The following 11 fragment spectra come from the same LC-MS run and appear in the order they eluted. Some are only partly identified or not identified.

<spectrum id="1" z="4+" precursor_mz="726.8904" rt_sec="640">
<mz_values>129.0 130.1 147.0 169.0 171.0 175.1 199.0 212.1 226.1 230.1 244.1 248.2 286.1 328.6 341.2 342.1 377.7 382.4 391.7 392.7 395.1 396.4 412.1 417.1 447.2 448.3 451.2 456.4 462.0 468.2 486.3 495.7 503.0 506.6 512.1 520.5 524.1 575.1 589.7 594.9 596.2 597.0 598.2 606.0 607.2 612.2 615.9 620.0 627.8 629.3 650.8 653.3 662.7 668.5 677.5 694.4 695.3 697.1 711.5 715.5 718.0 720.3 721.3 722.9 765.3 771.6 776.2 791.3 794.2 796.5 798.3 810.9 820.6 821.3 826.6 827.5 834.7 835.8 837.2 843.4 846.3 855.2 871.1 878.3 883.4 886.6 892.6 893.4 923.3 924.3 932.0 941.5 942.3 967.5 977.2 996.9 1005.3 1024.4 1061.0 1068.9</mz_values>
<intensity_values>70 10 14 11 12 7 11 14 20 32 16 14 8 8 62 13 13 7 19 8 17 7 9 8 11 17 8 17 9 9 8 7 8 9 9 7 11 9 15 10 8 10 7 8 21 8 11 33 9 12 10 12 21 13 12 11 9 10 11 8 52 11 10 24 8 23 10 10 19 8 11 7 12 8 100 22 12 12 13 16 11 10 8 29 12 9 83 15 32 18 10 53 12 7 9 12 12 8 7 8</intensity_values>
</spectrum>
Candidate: LVQLDNDNC[+57.0215]IQQLIVDKNKLQQHK, 90%
Calculated mass: 2903.5287 Da | Explained intensity: 16% | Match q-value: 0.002 | Neutral mass: 2903.532 Da
Fragment matches: 147.0: y1, 412.1: y3, 653.3: y5, 796.5: y13²⁺, 341.2: b3, 798.3: b7, 834.7: b14²⁺, 941.5: b16²⁺, 129.0: y1-H2O

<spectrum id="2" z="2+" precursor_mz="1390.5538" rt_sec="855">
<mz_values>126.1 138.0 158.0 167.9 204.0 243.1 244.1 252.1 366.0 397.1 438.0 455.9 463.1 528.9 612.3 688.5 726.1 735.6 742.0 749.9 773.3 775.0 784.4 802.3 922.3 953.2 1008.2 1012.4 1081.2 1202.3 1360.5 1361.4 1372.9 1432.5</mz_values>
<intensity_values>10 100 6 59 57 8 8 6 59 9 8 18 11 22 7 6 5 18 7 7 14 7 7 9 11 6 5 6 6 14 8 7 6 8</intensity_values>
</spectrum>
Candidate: unassigned
Neutral mass: 2779.093 Da

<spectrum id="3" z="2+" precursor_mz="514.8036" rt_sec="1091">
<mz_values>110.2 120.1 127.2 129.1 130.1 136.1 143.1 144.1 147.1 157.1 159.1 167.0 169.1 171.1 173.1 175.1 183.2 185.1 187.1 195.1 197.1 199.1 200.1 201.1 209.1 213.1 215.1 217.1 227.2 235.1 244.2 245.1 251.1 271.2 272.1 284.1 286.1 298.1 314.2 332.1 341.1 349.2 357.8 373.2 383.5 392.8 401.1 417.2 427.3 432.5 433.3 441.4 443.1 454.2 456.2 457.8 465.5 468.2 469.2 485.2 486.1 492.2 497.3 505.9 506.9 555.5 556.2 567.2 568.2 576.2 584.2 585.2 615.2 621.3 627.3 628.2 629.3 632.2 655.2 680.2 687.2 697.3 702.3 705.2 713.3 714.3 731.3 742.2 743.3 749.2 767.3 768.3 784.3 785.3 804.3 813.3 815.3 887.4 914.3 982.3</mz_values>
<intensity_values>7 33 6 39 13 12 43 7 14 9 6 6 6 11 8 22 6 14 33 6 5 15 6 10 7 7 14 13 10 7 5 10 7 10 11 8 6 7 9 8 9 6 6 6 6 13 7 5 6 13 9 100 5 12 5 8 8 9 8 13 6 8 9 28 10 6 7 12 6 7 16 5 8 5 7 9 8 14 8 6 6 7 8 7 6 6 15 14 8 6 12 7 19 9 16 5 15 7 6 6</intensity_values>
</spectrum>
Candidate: unassigned
Neutral mass: 1027.593 Da

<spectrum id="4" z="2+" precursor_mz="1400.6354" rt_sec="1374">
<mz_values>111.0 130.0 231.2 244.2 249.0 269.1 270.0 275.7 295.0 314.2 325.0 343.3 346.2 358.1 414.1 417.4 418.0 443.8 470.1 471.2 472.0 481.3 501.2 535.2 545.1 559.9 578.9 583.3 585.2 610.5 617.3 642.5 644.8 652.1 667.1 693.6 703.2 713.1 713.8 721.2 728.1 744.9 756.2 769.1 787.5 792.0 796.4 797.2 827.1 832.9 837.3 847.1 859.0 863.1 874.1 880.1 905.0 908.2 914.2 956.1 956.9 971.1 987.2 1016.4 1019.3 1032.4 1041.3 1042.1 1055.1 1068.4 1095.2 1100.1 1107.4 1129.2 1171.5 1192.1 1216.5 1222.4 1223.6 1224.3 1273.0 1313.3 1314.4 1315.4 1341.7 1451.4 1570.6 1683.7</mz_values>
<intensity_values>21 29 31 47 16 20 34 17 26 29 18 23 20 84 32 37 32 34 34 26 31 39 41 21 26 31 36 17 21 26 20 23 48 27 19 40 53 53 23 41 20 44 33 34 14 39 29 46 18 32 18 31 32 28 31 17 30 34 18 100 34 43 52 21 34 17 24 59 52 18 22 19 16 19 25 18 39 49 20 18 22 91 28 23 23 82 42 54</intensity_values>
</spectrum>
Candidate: not identified
Neutral mass: 2799.256 Da

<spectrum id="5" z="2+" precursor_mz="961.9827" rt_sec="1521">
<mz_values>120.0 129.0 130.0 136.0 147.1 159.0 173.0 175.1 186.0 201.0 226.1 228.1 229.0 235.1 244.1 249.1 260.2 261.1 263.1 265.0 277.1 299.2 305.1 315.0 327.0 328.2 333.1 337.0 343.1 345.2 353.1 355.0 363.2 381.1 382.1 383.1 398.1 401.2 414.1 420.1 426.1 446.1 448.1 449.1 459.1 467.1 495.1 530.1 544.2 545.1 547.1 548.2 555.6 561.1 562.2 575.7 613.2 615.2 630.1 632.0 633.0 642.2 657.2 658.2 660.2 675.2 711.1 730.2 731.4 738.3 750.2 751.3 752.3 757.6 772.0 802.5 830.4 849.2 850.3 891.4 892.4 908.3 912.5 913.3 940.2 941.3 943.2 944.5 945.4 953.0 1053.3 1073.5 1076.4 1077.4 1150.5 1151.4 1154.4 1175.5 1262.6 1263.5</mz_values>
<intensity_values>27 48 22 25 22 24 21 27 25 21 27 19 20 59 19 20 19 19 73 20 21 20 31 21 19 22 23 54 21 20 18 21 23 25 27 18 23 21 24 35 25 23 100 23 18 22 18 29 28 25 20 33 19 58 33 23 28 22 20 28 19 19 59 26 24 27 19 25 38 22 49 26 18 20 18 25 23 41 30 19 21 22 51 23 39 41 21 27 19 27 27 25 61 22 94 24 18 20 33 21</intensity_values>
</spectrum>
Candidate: unassigned
Neutral mass: 1921.951 Da

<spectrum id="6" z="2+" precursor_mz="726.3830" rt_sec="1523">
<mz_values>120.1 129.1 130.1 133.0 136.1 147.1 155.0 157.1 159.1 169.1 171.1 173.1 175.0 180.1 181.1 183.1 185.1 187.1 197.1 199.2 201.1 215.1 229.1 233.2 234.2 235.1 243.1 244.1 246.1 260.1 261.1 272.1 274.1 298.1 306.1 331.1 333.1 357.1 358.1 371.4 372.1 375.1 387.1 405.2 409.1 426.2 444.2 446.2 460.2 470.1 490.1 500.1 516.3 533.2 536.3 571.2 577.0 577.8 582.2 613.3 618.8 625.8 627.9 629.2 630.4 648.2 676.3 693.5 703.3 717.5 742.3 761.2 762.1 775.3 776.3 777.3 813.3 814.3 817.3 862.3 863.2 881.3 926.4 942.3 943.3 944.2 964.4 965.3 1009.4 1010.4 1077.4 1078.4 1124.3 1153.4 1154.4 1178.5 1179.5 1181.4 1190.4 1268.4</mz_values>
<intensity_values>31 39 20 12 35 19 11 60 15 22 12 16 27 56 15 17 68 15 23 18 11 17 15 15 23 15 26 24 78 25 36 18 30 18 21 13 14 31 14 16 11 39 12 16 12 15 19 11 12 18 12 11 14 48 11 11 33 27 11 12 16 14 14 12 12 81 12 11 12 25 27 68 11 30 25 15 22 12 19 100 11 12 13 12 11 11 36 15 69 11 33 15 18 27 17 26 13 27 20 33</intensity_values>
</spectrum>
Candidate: C[+57.0215]LTLFNQEIVSK, 98%
Calculated mass: 1450.7490 Da | Explained intensity: 24% | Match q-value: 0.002 | Organism: Drosophila melanogaster | Neutral mass: 1450.751 Da
Fragment matches: 147.1: y1, 234.2: y2, 333.1: y3, 446.2: y4, 703.3: y6, 817.3: y7, 964.4: y8, 1077.4: y9, 1178.5: y10, 274.1: b2, 375.1: b3, 129.1: y1-H2O, 357.1: b3-H2O, 470.1: b4-H2O, 133.0: a1, 246.1: a2, 460.2: a4, 717.5: p-H2O²⁺, 120.1: F immonium, 965.3: y8+i, 1078.4: y9+i, 1179.5: y10+i

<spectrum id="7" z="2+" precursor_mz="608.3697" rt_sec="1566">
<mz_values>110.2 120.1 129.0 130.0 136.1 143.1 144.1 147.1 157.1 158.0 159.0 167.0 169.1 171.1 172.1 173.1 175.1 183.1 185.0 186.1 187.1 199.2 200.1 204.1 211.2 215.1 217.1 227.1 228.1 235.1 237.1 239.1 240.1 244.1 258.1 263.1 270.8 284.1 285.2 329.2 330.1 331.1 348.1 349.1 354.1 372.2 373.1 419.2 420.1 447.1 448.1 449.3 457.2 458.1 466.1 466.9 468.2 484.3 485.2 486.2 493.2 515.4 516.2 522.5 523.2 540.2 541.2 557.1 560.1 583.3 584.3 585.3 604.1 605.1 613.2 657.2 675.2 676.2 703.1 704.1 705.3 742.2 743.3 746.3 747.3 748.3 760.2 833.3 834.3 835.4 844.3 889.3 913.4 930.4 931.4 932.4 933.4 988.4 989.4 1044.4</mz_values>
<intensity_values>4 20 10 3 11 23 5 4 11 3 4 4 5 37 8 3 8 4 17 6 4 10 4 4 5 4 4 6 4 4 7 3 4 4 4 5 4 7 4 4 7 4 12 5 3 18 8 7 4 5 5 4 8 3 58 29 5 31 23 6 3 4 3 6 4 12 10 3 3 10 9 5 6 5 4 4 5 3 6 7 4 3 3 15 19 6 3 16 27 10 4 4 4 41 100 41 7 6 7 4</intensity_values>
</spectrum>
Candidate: no peptide assigned
Neutral mass: 1214.725 Da

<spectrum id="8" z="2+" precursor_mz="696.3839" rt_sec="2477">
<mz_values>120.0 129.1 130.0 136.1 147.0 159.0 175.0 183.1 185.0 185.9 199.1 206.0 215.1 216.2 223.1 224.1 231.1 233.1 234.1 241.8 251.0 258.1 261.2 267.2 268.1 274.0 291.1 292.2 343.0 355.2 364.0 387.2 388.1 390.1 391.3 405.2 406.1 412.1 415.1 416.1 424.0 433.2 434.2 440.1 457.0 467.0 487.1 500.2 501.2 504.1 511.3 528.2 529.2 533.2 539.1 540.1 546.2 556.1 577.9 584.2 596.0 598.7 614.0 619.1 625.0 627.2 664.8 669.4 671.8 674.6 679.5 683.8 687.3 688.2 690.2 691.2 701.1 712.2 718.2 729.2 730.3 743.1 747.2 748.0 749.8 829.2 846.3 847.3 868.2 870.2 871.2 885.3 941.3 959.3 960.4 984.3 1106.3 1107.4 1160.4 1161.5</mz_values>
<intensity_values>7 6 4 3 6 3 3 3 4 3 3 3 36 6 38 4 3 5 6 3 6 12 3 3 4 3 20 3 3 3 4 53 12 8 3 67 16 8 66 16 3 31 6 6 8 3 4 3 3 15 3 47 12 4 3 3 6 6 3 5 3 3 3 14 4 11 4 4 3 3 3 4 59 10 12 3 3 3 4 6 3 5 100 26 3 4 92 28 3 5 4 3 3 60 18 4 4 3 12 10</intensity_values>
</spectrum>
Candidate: unidentified
Neutral mass: 1390.753 Da

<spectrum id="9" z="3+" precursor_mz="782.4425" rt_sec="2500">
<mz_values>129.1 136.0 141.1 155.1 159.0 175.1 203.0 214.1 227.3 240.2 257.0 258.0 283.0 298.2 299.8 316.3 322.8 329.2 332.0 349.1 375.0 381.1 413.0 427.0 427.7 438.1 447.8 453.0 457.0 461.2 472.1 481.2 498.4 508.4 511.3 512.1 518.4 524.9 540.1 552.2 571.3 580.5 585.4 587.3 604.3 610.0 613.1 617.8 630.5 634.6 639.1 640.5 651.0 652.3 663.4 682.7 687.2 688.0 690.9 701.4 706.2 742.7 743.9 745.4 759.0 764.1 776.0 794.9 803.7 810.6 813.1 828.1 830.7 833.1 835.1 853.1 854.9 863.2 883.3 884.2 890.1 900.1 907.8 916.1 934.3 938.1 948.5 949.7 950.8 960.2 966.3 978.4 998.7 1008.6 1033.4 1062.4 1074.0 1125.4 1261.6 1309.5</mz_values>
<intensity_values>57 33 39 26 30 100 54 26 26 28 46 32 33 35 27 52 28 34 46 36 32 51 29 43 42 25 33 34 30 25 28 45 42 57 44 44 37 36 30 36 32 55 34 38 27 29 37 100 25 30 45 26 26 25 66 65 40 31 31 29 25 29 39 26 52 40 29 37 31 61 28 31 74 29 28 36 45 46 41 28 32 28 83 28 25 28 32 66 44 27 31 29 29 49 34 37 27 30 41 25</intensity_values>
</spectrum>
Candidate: not identified
Neutral mass: 2344.306 Da

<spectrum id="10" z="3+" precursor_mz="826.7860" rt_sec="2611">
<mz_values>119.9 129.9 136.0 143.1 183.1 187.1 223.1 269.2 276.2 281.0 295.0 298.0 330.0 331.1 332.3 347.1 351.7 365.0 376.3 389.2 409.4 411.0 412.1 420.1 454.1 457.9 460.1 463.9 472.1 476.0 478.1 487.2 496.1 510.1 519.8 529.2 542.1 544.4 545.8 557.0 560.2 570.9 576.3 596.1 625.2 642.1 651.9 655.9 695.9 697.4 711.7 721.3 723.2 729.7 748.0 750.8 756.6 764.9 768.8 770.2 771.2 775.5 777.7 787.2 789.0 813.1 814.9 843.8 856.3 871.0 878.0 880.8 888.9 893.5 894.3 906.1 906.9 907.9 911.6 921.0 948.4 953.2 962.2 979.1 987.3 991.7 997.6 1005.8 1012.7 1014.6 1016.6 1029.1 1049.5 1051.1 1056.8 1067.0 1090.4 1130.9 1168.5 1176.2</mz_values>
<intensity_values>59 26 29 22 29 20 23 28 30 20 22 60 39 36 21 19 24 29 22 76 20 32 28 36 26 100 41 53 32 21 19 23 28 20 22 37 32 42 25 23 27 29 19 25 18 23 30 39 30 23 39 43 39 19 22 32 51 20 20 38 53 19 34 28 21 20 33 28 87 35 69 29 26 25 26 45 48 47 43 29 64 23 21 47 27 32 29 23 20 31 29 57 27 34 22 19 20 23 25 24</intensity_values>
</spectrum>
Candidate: unassigned
Neutral mass: 2477.336 Da

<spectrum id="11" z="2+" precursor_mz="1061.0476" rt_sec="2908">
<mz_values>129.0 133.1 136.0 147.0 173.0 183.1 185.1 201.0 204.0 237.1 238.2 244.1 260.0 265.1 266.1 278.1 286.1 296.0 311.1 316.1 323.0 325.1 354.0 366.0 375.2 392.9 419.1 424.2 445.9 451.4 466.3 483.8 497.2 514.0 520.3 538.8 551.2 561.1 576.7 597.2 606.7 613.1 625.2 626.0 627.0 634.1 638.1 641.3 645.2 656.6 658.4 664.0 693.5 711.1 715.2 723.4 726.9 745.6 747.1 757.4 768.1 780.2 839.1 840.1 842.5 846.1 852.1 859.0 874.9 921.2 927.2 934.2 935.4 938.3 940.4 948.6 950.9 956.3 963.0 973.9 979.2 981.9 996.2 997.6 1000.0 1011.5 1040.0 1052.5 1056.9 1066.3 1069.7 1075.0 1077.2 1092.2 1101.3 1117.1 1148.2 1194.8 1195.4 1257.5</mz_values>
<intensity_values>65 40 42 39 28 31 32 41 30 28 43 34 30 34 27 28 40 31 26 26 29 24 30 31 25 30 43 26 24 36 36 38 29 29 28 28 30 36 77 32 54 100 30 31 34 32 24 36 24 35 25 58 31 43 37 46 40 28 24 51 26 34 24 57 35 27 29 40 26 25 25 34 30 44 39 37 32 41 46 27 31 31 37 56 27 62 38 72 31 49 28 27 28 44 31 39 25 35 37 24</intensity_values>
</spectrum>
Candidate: unassigned
Neutral mass: 2120.081 Da

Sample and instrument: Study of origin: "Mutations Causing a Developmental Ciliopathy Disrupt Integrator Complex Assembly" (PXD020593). The study covers Drosophila melanogaster and Homo sapiens. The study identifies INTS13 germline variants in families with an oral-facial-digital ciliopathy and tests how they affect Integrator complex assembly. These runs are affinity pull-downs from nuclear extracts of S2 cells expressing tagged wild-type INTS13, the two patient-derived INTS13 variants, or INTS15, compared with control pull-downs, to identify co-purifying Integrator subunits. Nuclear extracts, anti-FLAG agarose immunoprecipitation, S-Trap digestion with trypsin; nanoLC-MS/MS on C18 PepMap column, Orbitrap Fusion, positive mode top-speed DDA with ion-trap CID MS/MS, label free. Sample details: strain: S2. The digestion used trypsin. Instrument of acquisition: Orbitrap Fusion. Fragment tolerance: 0.5 m/z.